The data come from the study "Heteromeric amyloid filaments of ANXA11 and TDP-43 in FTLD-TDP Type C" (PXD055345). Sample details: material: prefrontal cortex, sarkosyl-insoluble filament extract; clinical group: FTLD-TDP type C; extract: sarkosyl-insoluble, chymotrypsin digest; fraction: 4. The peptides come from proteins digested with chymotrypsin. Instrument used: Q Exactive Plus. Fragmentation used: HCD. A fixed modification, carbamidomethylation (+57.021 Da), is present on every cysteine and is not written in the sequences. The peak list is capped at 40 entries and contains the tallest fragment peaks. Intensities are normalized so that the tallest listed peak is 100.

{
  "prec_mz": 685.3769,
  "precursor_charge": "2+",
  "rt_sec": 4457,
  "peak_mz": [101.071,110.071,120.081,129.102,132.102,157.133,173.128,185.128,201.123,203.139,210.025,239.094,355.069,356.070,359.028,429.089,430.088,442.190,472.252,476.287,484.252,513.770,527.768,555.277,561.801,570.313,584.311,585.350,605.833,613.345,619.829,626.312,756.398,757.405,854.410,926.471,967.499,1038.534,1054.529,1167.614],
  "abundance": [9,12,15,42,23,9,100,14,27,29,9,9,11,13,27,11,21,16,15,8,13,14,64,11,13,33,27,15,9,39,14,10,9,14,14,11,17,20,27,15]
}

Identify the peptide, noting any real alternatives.
SIKFHPSEQLAL - 99%

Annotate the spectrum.
132.102 → y1
203.139 → y2
757.405 → y7
201.123 → b2
476.287 → b4
613.345 → b5
926.471 → b8
1054.529 → b9
527.768 → b9²⁺
1167.614 → b10
584.311 → b10²⁺
619.829 → b11²⁺
185.128 → y2-H2O
173.128 → a2
585.350 → a5
442.190 → internal PSEQ
555.277 → internal PSEQL
626.312 → internal PSEQLA
101.071 → Imm-Q
110.071 → Imm-H
120.081 → Imm-F

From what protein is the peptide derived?
WD repeat-containing protein 37 (WDR37, Q9Y2I8), residues 204 to 215.

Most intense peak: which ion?
m/z 173.128, ion a2, the first 2 residues (SI), charge 1+, minus CO.

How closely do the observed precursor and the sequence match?
The theoretical value, m/z 685.3774, yields a relative error of -0.7 ppm.